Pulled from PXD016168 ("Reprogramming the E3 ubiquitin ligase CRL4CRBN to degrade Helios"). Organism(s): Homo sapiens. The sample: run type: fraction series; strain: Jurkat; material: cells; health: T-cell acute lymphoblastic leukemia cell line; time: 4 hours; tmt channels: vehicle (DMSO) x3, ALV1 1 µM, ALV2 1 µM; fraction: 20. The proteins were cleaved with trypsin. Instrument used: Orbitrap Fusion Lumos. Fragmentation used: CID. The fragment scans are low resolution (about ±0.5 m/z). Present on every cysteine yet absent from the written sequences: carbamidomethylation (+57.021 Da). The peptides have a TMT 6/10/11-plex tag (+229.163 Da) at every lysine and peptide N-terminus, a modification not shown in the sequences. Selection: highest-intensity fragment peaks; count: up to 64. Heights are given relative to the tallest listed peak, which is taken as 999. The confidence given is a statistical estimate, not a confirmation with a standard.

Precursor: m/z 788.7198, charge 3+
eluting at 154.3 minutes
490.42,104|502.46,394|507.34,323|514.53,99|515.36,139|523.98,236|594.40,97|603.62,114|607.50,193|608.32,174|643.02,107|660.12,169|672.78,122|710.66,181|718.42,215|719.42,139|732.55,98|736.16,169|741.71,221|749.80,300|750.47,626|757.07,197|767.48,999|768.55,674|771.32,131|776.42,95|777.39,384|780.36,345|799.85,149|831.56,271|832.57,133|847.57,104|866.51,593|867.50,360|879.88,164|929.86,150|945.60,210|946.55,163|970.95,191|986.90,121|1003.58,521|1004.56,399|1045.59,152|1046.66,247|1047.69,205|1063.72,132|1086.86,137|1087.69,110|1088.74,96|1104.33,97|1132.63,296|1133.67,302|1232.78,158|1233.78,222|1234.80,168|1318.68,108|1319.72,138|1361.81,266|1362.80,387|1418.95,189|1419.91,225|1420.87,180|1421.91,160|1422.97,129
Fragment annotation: y6 767.48, y7 866.51, y8 1003.58, y8 M+1 1004.56, y8²⁺ 502.46, y7 M+1 867.50, b2 507.34, b10²⁺ 749.80, y9 1132.63, b5 831.56, b9 1361.81, b7 1046.66, b4 718.42, b6 945.60, b7 M+1 1047.69, y5 607.50, y11²⁺ 710.66, y10²⁺ 660.12, b6 M+1 946.55, b8 1232.78, y15²⁺ 929.86, b5 M+1 832.57, y16²⁺ 986.90, y10 1318.68
First choice: YNPNLNTWEHVCSLMTR (0.99)
PTMs: only the fixed ones; Molecular formula: C100[13C]4H159N28[15N]O30S2; Calculated mass: 2363.1354 Da; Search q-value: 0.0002; Order taken from the database: P3-N4, S13-R17